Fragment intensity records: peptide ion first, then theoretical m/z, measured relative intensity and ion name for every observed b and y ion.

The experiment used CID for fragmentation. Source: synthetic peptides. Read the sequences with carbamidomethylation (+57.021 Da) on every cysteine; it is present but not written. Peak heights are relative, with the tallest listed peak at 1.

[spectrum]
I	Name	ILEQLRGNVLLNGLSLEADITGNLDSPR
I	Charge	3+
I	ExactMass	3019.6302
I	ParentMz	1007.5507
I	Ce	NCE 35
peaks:
1331.724 / 1.00 "b25++"
758.379 / 0.89 "y7+"
859.427 / 0.80 "y8+"
1132.136 / 0.62 "b21++"
1375.240 / 0.59 "b26++"
1081.613 / 0.39 "b20++"
701.358 / 0.31 "y6+"
1087.538 / 0.31 "y10+"
1160.647 / 0.31 "b22++"
1158.575 / 0.30 "y11+"
967.557 / 0.28 "b18++"
972.511 / 0.28 "y9+"
359.204 / 0.24 "y3+"
1217.669 / 0.23 "b23++"
1287.618 / 0.22 "y12+"
1023.595 / 0.19 "b9+"
1249.763 / 0.19 "b11+"
1274.211 / 0.19 "b24++"
1136.679 / 0.18 "b10+"
1025.071 / 0.17 "b19++"
474.231 / 0.16 "y4+"
932.039 / 0.16 "b17++"
867.517 / 0.14 "b16++"
1333.217 / 0.14 "y25++"
587.315 / 0.13 "y5+"
924.526 / 0.11 "b8+"
753.462 / 0.10 "b6+"
767.459 / 0.10 "b14++"
810.483 / 0.10 "b7+"
942.987 / 0.10 "y18++"
1134.595 / 0.09 "y22++"
1363.806 / 0.09 "b12+"
1533.911 / 0.09 "b14+"
710.917 / 0.08 "b13++"
886.445 / 0.08 "y17++"
1423.767 / 0.08 "b27++"
1487.734 / 0.08 "y14+"
682.406 / 0.06 "b12++"
829.423 / 0.05 "y16++"
1212.646 / 0.05 "y23++"
1269.188 / 0.05 "y24++"
1400.702 / 0.05 "y13+"
512.301 / 0.04 "b9++"
625.385 / 0.04 "b11++"
597.361 / 0.03 "b5+"
644.312 / 0.03 "y12++"
744.370 / 0.03 "y14++"
1106.084 / 0.03 "y21++"
1620.943 / 0.03 "b15+"
1734.027 / 0.03 "b16+"
484.277 / 0.02 "b4+"
568.843 / 0.02 "b10++"
999.529 / 0.02 "y19++"
1397.738 / 0.02 "y26++"
1420.827 / 0.02 "b13+"
1454.280 / 0.02 "y27++"
294.161 / 0.01 "y5++"
356.218 / 0.01 "b3+"
1049.063 / 0.01 "y20++"
1657.839 / 0.01 "y16+"

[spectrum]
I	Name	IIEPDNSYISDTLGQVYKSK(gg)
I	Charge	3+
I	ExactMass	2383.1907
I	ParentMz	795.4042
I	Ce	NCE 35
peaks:
1014.997 / 1.00 "y17++"
1079.519 / 0.49 "y18++"
738.414 / 0.22 "y5+"
639.346 / 0.18 "y4+"
923.495 / 0.18 "y7+"
356.218 / 0.16 "b3+"
726.888 / 0.12 "y12++"
670.346 / 0.09 "y11++"
851.936 / 0.09 "y14++"
1136.061 / 0.09 "y19++"
682.341 / 0.08 "b6+"
1045.520 / 0.08 "b9+"
476.283 / 0.07 "y3+"
866.473 / 0.07 "y6+"
966.471 / 0.07 "y16++"
769.373 / 0.06 "b7+"
1062.528 / 0.06 "b19++"
569.317 / 0.05 "y9++"
808.420 / 0.05 "y13++"
932.436 / 0.05 "b8+"
1036.579 / 0.05 "y8+"
1137.626 / 0.05 "y9+"
227.175 / 0.04 "b2+"
462.251 / 0.04 "y7++"
518.793 / 0.04 "y8++"
908.957 / 0.04 "y15++"
568.298 / 0.03 "b5+"
626.830 / 0.03 "y10++"
1019.012 / 0.03 "b18++"
1461.711 / 0.03 "b13+"
348.188 / 0.02 "y2+"
433.740 / 0.02 "y6++"
1339.685 / 0.02 "y11+"
261.156 / 0.01 "y1+"
453.271 / 0.01 "b4+"
1132.552 / 0.01 "b10+"
1247.579 / 0.01 "b11+"
1252.653 / 0.01 "y10+"
1348.627 / 0.01 "b12+"

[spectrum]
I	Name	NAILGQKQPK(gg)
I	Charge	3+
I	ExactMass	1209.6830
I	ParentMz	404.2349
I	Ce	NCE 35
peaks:
513.309 / 1.00 "y8++"
456.767 / 0.74 "y7++"
358.208 / 0.62 "y2+"
299.171 / 0.37 "b3+"
427.248 / 0.31 "b8++"
548.827 / 0.24 "y9++"
186.087 / 0.21 "b2+"
371.714 / 0.10 "y5++"
614.362 / 0.08 "y4+"
475.775 / 0.07 "b9++"
363.219 / 0.06 "b7++"
412.255 / 0.06 "b4+"
486.267 / 0.06 "y3+"
725.430 / 0.05 "b7+"
469.277 / 0.04 "b5+"
179.608 / 0.03 "y2++"
261.156 / 0.03 "y1+"
307.685 / 0.03 "y4++"
597.336 / 0.03 "b6+"
799.442 / 0.03 "y6+"
853.489 / 0.01 "b8+"

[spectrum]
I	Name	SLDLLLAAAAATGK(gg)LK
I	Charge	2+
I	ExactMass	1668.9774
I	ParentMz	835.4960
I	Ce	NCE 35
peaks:
802.478 / 1.00 "y7+"
873.515 / 0.93 "y8+"
731.441 / 0.80 "y6+"
944.552 / 0.80 "y9+"
1015.589 / 0.66 "y10+"
660.404 / 0.59 "y5+"
559.356 / 0.54 "y4+"
1128.674 / 0.44 "y11+"
868.514 / 0.37 "b9+"
939.551 / 0.30 "b10+"
797.477 / 0.29 "b8+"
726.440 / 0.22 "b7+"
1010.588 / 0.18 "b11+"
502.335 / 0.16 "y3+"
655.403 / 0.15 "b6+"
542.318 / 0.13 "b5+"
1111.636 / 0.12 "b12+"
1523.879 / 0.12 "b15+"
735.438 / 0.09 "y14++"
316.150 / 0.08 "b3+"
429.234 / 0.08 "b4+"
791.980 / 0.08 "y15++"
1241.758 / 0.08 "y12+"
1410.795 / 0.07 "b14+"
705.901 / 0.05 "b14++"
260.197 / 0.04 "y2+"
437.261 / 0.04 "y8++"
677.924 / 0.04 "y13++"
762.443 / 0.04 "b15++"
508.298 / 0.03 "y10++"
472.780 / 0.02 "y9++"
621.382 / 0.02 "y12++"
1168.657 / 0.01 "b13+"

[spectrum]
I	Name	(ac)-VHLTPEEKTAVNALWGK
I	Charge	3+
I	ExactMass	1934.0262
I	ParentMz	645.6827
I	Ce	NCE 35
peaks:
772.409 / 1.00 "y14++"
828.951 / 0.91 "y15++"
721.886 / 0.88 "y13++"
493.277 / 0.55 "b4+"
608.838 / 0.53 "y11++"
959.531 / 0.48 "y9+"
279.145 / 0.44 "b2+"
787.446 / 0.41 "y7+"
858.483 / 0.38 "y8+"
688.378 / 0.35 "y6+"
392.229 / 0.30 "b3+"
719.372 / 0.29 "b6+"
848.415 / 0.27 "b7+"
390.214 / 0.20 "y3+"
773.417 / 0.20 "b14++"
976.510 / 0.18 "b8+"
574.335 / 0.15 "y5+"
544.317 / 0.12 "y10++"
503.298 / 0.08 "y4+"
539.282 / 0.08 "b9++"
624.335 / 0.08 "b11++"
866.457 / 0.08 "b15++"
897.481 / 0.06 "y16++"
204.134 / 0.05 "y2+"
480.269 / 0.05 "y9++"
673.359 / 0.05 "y12++"
716.875 / 0.05 "b13++"
894.968 / 0.05 "b16++"
681.357 / 0.03 "b12++"
1087.626 / 0.03 "y10+"
394.227 / 0.02 "y7++"
488.759 / 0.02 "b8++"
590.330 / 0.02 "b5+"
1216.668 / 0.02 "y11+"

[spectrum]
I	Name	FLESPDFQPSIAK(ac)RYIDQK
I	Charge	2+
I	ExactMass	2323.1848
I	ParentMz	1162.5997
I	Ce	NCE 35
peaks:
1360.758 / 1.00 "y11+"
968.002 / 0.74 "y16++"
924.486 / 0.50 "y15++"
818.446 / 0.40 "y13++"
1635.885 / 0.35 "y13+"
1063.589 / 0.26 "y8+"
1032.523 / 0.21 "y17++"
1025.518 / 0.19 "b17++"
964.441 / 0.17 "b8+"
1089.547 / 0.17 "b18++"
1488.817 / 0.13 "y12+"
822.447 / 0.12 "y6+"
1935.001 / 0.12 "y16+"
689.314 / 0.11 "b6+"
992.552 / 0.10 "y7+"
1847.965 / 0.07 "y15+"
390.202 / 0.06 "b3+"
680.883 / 0.06 "y11++"
836.383 / 0.06 "b7+"
1261.610 / 0.06 "b11+"
1263.706 / 0.06 "y10+"
477.234 / 0.05 "b4+"
1658.854 / 0.05 "b14+"
1176.674 / 0.04 "y9+"
1821.917 / 0.04 "b15+"
503.282 / 0.03 "y4+"
666.346 / 0.03 "y5+"
875.960 / 0.02 "y14++"
911.462 / 0.02 "b15++"
1061.494 / 0.02 "b9+"
1148.526 / 0.02 "b10+"
1332.647 / 0.02 "b12+"
1502.753 / 0.02 "b13+"
1750.912 / 0.02 "y14+"
744.912 / 0.01 "y12++"
829.930 / 0.01 "b14++"

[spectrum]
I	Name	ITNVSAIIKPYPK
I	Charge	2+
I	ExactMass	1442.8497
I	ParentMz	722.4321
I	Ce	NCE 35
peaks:
1016.614 / 1.00 "y9+"
665.890 / 0.65 "y12++"
615.366 / 0.53 "y11++"
504.282 / 0.48 "y4+"
745.461 / 0.45 "y6+"
858.545 / 0.43 "y7+"
929.582 / 0.43 "y8+"
632.377 / 0.40 "y5+"
699.404 / 0.30 "b7+"
586.320 / 0.18 "b6+"
1200.699 / 0.18 "b11+"
812.488 / 0.17 "b8+"
1115.682 / 0.15 "y10+"
1229.725 / 0.15 "y11+"
558.345 / 0.13 "y10++"
244.166 / 0.10 "y2+"
329.182 / 0.10 "b3+"
1297.751 / 0.10 "b12+"
428.250 / 0.08 "b4+"
515.282 / 0.08 "b5+"
649.379 / 0.07 "b12++"
940.583 / 0.07 "b9+"
407.229 / 0.05 "y3+"
600.853 / 0.05 "b11++"
215.139 / 0.03 "b2+"
373.234 / 0.03 "y6++"
429.776 / 0.03 "y7++"
465.295 / 0.03 "y8++"
470.795 / 0.03 "b9++"
1037.635 / 0.03 "b10+"

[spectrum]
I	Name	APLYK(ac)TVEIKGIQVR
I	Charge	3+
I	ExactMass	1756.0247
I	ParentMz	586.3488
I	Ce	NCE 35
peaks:
794.975 / 1.00 "y13++"
738.433 / 0.90 "y12++"
572.352 / 0.55 "y5+"
656.901 / 0.39 "y11++"
407.269 / 0.28 "y7++"
742.430 / 0.25 "b13++"
791.964 / 0.20 "b14++"
944.509 / 0.13 "b8+"
843.501 / 0.12 "y14++"
274.187 / 0.09 "y2+"
515.330 / 0.08 "y4+"
700.446 / 0.08 "y6+"
350.727 / 0.07 "y6++"
521.324 / 0.07 "y9++"
282.181 / 0.05 "b3+"
445.245 / 0.05 "b4+"
471.790 / 0.05 "y8++"
815.466 / 0.05 "b7+"
1057.593 / 0.05 "b9+"
169.097 / 0.04 "b2+"
402.246 / 0.04 "y3+"
529.300 / 0.04 "b9++"
615.350 / 0.04 "b5+"
678.400 / 0.04 "b12++"
472.758 / 0.03 "b8++"
621.858 / 0.03 "b11++"
716.398 / 0.03 "b6+"
813.531 / 0.03 "y7+"
175.119 / 0.01 "y1+"
942.573 / 0.01 "y8+"

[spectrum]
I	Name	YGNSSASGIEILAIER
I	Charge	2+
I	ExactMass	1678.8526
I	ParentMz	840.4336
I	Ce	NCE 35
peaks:
1100.631 / 1.00 "y10+"
1013.599 / 0.84 "y9+"
488.283 / 0.63 "y4+"
1171.668 / 0.60 "y11+"
601.367 / 0.50 "y5+"
714.451 / 0.41 "y6+"
1258.700 / 0.35 "y12+"
956.578 / 0.29 "y8+"
417.246 / 0.23 "y3+"
1192.584 / 0.20 "b12+"
1079.500 / 0.16 "b11+"
304.162 / 0.14 "y2+"
1345.732 / 0.14 "y13+"
1376.706 / 0.13 "b14+"
1263.622 / 0.12 "b13+"
580.236 / 0.10 "b6+"
667.268 / 0.10 "b7+"
758.902 / 0.10 "y15++"
730.391 / 0.09 "y14++"
966.416 / 0.09 "b10+"
422.167 / 0.08 "b4+"
1505.748 / 0.08 "b15+"
724.290 / 0.07 "b8+"
335.135 / 0.06 "b3+"
509.199 / 0.05 "b5+"
843.493 / 0.05 "y7+"
586.338 / 0.04 "y11++"
1516.797 / 0.04 "y15+"
673.370 / 0.03 "y13++"
478.792 / 0.02 "y8++"
507.303 / 0.02 "y9++"
629.854 / 0.02 "y12++"
1459.775 / 0.02 "y14+"

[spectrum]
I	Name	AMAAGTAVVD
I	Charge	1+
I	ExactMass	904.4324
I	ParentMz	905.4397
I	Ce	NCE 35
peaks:
772.402 / 1.00 "b9+"
673.334 / 0.81 "b8+"
574.265 / 0.21 "b7+"
632.325 / 0.08 "y7+"
703.362 / 0.08 "y8+"
503.228 / 0.04 "b6+"
561.288 / 0.04 "y6+"